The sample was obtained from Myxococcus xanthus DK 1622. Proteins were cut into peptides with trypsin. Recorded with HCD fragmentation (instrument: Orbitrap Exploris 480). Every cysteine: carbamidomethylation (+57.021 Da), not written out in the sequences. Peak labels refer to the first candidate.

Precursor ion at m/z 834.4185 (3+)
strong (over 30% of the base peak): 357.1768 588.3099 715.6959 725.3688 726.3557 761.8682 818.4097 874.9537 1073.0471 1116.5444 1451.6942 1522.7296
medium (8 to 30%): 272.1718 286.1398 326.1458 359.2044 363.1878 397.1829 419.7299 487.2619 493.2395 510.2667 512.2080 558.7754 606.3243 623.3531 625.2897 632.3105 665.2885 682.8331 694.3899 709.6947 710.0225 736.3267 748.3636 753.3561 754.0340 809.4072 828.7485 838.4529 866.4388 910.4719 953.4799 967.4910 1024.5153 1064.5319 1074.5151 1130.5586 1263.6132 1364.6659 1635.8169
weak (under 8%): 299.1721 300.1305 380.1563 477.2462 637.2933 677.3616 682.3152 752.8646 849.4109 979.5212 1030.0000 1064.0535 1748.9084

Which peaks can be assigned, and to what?
1073.0471 -> y19++, 357.1768 -> b4, 818.4097 -> y14++, 761.8682 -> y13++, 874.9537 -> y15++, 726.3557 -> y12++, 588.3099 -> y5, 725.3688 -> y6, 1116.5444 -> y9, 1451.6942 -> y12, 1522.7296 -> y13, 397.1829 -> int PNNA, 910.4719 -> y16++, 953.4799 -> y8, 286.1398 -> int GLD, 967.4910 -> y17++, 1263.6132 -> y10, 326.1458 -> int PNN, 838.4529 -> y7, 359.2044 -> y3, 1064.5319 -> y19-NH3++, 510.2667 -> int PNNAL, 828.7485 -> precursor-NH3+++, 1635.8169 -> y14, 753.3561 -> b8, 272.1718 -> y2, 866.4388 -> b9, 487.2619 -> y4, 1130.5586 -> y20++, 1364.6659 -> y11, 754.0340 -> y20+++, 419.7299 -> y7++, 363.1878 -> y6++, 623.3531 -> int PNNALL, 665.2885 -> b7-NH3, 1024.5153 -> y18++, 736.3267 -> b8-NH3, 682.8331 -> y11++, 632.3105 -> y10++, 809.4072 -> y14-H2O++, 558.7754 -> y9++, 752.8646 -> y13-H2O++, 979.5212 -> b10, 682.3152 -> b7, 300.1305 -> int NNA, 299.1721 -> int NAL, 1748.9084 -> y15, 849.4109 -> b9-NH3, 477.2462 -> y8++

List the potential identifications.
AGLDPNNALLASTFYDLHTQSPR
Match confidence: almost certain, 99%